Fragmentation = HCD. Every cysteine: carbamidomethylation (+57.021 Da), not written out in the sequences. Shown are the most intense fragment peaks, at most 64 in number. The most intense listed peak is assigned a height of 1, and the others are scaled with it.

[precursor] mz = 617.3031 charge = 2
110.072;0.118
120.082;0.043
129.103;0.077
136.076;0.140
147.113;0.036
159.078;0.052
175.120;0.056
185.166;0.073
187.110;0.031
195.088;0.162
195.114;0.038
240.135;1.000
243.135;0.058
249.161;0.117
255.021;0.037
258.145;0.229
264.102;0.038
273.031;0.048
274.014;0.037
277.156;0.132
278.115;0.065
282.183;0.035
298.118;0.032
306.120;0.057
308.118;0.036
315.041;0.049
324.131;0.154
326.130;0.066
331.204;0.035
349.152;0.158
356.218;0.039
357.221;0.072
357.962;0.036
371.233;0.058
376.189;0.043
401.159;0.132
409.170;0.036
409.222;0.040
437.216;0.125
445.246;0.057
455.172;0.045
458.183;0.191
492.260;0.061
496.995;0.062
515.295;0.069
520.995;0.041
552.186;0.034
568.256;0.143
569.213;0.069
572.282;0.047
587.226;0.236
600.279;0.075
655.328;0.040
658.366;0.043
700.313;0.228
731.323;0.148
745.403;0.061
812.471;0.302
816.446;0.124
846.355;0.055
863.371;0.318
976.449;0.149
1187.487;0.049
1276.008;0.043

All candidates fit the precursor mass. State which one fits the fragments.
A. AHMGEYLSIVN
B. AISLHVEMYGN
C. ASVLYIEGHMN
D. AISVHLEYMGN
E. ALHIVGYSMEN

C. b and y ions matched in the spectrum: 0 for A, 0 for B, 10 for C, 2 for D and 0 for E.

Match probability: 99%
Peak identities: 110.072 Imm-H | 136.076 Imm-Y | 159.078 b2 | 187.110 internal-SV | 195.088 internal-GH | 240.135 b3-H2O | 243.135 internal-IE | 249.161 internal-LY-CO | 258.145 b3 | 264.102 y2 | 277.156 internal-LY | 306.120 internal-EGH-H2O | 324.131 internal-EGH | 326.130 internal-GHM | 371.233 b4 | 401.159 y3 | 437.216 internal-IEGH | 455.172 internal-EGHM | 458.183 y4 | 569.213 y5-H2O | 587.226 y5 | 700.313 y6 | 846.355 y7-NH3 | 863.371 y7 | 976.449 y8